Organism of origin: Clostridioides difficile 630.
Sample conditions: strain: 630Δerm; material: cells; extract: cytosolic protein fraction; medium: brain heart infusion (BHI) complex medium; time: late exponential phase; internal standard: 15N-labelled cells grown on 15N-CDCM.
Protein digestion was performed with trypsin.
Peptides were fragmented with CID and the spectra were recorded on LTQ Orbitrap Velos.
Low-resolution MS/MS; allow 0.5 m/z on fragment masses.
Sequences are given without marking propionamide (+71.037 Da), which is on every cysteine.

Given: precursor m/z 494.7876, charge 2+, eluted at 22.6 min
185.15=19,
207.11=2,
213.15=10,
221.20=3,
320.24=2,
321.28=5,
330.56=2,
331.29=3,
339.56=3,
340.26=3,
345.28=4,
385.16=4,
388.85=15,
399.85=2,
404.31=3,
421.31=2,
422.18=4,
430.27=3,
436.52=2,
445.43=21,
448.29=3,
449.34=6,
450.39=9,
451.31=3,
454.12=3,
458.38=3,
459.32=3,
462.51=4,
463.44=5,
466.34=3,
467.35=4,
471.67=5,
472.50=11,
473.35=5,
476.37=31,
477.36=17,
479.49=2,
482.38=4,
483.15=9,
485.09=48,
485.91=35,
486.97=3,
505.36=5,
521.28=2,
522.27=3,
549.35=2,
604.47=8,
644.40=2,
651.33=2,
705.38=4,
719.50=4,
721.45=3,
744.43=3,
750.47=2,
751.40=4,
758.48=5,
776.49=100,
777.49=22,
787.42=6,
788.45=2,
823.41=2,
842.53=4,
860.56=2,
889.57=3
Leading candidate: VIGDVTKEK
Assignment confidence: 99%
Modifications: none | Molecular formula: C43H77N11O15 | Intensity explained: 44% | Cleavages seen: 7 of 8 | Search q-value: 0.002 | Species: Clostridioides difficile
Peak annotations:
| m/z | ion |
|---|---|
| 185.15 | a2 |
| 213.15 | b2 |
| 385.16 | b4 |
| 388.85 | y7 2+ |
| 404.31 | y3 |
| 445.43 | y8 2+ |
| 466.34 | b5-H2O |
| 505.36 | y4 |
| 604.47 | y5 |
| 719.50 | y6 |
| 758.48 | y7-H2O |
| 776.49 | y7 |
| 777.49 | y7 isotope |
| 842.53 | b8 |
| 889.57 | y8 |